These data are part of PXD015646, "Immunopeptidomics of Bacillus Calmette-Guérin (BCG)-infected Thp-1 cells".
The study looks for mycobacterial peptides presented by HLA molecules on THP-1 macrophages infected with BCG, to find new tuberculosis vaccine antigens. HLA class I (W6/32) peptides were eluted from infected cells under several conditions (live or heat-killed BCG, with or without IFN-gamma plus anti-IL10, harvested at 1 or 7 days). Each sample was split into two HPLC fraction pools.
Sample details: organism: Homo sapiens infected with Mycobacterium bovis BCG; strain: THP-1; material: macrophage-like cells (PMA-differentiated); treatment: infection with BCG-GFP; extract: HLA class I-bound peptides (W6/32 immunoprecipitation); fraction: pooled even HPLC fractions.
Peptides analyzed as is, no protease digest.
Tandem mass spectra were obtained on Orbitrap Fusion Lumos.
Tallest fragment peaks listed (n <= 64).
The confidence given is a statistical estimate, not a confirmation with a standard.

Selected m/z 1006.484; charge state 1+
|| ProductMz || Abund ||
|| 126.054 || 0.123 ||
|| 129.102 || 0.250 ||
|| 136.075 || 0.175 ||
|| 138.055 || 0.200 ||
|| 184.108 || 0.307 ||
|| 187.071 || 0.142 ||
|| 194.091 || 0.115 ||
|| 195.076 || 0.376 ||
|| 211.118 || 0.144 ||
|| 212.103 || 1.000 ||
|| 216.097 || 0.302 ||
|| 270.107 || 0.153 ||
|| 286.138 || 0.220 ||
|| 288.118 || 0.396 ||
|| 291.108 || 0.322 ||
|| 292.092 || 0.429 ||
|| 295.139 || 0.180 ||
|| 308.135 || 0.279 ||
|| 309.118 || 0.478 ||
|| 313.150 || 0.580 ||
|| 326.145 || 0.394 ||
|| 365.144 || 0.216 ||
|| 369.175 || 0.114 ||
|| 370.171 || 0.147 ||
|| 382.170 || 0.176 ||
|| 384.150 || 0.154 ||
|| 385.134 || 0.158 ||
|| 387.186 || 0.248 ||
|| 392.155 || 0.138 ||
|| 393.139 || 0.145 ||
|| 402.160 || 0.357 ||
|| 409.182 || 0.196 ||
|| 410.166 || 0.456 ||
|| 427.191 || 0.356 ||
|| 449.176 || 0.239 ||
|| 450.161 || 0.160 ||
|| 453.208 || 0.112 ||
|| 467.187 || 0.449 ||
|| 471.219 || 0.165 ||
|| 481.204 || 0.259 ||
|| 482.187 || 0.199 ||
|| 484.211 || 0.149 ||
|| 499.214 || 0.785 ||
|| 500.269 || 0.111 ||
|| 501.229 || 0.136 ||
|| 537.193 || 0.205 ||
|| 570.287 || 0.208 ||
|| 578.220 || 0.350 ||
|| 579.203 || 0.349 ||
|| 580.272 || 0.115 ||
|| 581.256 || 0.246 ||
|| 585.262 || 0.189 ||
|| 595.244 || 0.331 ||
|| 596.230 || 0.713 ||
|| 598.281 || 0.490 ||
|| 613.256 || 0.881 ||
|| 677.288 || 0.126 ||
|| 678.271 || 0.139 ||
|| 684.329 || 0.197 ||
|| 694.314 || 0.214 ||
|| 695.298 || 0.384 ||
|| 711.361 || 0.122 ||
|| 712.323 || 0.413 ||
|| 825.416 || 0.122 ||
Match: NPNTGEVLY, probability 0.99
Cleavages seen: 7 of 8
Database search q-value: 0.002
Observed mass: 1005.477 Da
Peak assignments: immonium Y at 136.08 | a2 at 184.11 | b2 at 212.10 | internal TGE-H2O at 270.11 | internal GEV at 286.14 | internal TGE at 288.12 | internal PNT-H2O at 295.14 | internal PNT at 313.15 | b3 at 326.15 | internal PNTG at 370.17 | internal TGEV at 387.19 | internal NTGE at 402.16 | b4-H2O at 409.18 | b4-NH3 at 410.17 | b4 at 427.19 | b5-NH3 at 467.19 | b5 at 484.21 | internal PNTGE at 499.21 | a6 at 585.26 | b6-H2O at 595.24 | b6-NH3 at 596.23 | internal PNTGEV at 598.28 | b6 at 613.26 | a7 at 684.33 | b7-H2O at 694.31 | b7-NH3 at 695.30 | b7 at 712.32 | b8 at 825.42